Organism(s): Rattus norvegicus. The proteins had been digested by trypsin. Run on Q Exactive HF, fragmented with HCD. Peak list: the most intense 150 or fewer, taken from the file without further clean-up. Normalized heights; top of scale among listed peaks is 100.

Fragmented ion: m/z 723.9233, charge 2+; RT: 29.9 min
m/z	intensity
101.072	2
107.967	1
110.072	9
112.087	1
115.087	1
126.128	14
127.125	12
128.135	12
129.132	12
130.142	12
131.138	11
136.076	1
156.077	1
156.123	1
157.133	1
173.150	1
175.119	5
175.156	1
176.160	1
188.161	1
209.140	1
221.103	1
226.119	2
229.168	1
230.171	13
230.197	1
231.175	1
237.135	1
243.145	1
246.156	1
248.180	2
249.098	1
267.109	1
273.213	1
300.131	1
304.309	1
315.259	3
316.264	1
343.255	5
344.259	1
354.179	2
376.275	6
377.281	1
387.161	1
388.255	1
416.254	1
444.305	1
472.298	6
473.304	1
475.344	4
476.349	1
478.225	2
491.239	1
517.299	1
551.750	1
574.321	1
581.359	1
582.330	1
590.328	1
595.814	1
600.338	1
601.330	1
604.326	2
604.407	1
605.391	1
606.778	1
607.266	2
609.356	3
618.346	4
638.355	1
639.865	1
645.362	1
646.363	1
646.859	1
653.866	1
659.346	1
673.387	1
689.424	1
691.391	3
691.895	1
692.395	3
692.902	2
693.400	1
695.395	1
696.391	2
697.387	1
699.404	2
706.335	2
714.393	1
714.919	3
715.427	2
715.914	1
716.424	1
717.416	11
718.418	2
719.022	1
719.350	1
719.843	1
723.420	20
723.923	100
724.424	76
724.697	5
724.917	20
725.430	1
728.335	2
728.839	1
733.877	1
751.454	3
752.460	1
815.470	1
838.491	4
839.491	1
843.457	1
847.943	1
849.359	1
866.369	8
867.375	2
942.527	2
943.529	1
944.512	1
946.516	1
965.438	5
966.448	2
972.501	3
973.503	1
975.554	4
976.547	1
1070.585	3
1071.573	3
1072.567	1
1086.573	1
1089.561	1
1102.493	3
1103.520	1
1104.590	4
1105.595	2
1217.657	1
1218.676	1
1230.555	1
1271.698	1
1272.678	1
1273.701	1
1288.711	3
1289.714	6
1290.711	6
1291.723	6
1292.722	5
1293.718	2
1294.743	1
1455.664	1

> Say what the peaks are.
723.923 → precursor(2+)
724.424 → precursor(2+)+i
126.128 → reporter ion
230.171 → intact tag
130.142 → reporter ion
128.135 → reporter ion
127.125 → reporter ion
129.132 → reporter ion
131.138 → reporter ion
110.072 → imm. H
376.275 → y1
472.298 → b2
343.255 → b1
975.554 → y6
838.491 → y5
1104.590 → y7
475.344 → y2
1071.573 → b7
972.501 → b6
315.259 → a1
714.919 → precursor-H2O(2+)
609.356 → b3
751.454 → y4
1105.595 → y7+i
696.391 → b4
839.491 → y5+i
973.503 → b6+i
444.305 → a2
473.304 → b2+i
752.460 → y4+i
843.457 → b5
581.359 → a3
231.175 → intact tag+i
476.349 → y2+i
1086.573 → y7-H2O
377.281 → y1+i
316.264 → a1+i
344.259 → b1+i

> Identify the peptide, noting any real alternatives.
(tmt)-IEHSFEVK(tmt)
Confidence: confident
Apparently also in the isolation window: (tmt)-WTTVPQQHVC(cam)VESTDR/3 at m/z 724.70, with y1 175.119, y4 478.225, b2 517.299, y5 607.266, b3 618.346, y6 706.335, b4 717.416, y7 866.369, b6 942.527, y8 965.438, b7 1070.585, y9 1102.493, y10 1230.555, y12 1455.664